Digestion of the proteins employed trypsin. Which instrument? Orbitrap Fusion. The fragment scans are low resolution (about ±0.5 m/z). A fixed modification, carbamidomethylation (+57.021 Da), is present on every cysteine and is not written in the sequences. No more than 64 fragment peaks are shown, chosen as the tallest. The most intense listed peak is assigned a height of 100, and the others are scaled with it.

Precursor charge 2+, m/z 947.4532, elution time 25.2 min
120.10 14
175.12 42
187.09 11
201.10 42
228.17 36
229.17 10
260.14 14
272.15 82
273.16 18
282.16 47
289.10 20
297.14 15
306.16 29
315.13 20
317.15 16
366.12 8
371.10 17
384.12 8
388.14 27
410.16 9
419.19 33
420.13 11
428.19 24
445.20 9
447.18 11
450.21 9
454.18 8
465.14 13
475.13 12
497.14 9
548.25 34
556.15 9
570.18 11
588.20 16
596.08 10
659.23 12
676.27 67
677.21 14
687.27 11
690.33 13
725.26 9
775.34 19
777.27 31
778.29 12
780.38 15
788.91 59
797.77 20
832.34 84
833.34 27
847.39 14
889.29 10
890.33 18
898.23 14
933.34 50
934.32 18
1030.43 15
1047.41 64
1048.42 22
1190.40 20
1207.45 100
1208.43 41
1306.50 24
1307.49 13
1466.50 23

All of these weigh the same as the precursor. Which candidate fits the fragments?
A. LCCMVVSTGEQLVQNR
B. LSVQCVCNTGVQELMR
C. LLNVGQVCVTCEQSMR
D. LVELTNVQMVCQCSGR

B, which is LSVQCVCNTGVQELMR. How many b and y ions does each candidate match? 2 for A, 18 for B, 4 for C and 3 for D.

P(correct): 99%
Peak annotations:
175.12  y1
306.16  y2
419.19  y3
548.25  y4
676.27  y5
775.34  y6
832.34  y7
933.34  y8
1047.41  y9
1207.45  y10
1306.50  y11
1466.50  y12
797.77  y13^2
201.10  b2
428.19  b4
588.20  b5
687.27  b6
289.10  y2-NH3
1030.43  y9-NH3
788.91  y13-H2O^2
282.16  b3-H2O
410.16  b4-H2O
570.18  b5-H2O
272.15  a3
659.23  y5-NH3 or a6
847.39  b7 or y14^2
420.13  y3 13C
677.21  y5 13C
833.34  y7 13C
934.32  y8 13C
1048.42  y9 13C
1208.43  y10 13C
1307.49  y11 13C